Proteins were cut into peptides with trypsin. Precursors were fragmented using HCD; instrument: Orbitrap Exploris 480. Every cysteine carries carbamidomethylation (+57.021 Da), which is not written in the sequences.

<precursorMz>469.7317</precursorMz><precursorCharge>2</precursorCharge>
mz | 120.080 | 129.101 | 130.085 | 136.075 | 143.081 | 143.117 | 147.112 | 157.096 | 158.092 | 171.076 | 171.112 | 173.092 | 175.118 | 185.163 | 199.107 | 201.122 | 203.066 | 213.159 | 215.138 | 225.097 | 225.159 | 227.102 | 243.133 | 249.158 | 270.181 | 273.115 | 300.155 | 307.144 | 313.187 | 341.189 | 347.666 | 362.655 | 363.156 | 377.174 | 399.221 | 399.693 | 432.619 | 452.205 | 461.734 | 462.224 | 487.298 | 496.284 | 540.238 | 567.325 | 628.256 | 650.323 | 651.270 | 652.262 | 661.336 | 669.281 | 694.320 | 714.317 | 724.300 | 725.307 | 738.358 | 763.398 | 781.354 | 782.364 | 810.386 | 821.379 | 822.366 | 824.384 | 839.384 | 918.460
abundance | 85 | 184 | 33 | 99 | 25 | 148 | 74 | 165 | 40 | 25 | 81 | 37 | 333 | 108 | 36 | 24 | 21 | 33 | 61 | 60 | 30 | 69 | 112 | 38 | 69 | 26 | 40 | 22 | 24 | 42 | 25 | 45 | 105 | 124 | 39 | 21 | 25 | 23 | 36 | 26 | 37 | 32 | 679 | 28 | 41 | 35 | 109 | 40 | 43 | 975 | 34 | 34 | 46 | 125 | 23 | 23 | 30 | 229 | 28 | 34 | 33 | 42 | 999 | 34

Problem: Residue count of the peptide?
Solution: 8 residues.

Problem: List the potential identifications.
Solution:
#1 VGIEYSDR (0.99)

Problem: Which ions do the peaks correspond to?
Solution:
mz,ion
129.101,a2
136.075,immonium Y
143.117,internal GI-CO
157.096,b2
158.092,y1-NH3
171.112,internal GI
175.118,y1
203.066,internal SD
215.138,internal IE-CO
243.133,internal IE
270.181,b3
273.115,y2-NH3
300.155,internal GIE
377.174,y3
399.221,b4
540.238,y4
651.270,y5-H2O
669.281,y5
782.364,y6
821.379,y7-H2O
822.366,y7-NH3
839.384,y7

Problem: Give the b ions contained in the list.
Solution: b2, b3 and b4.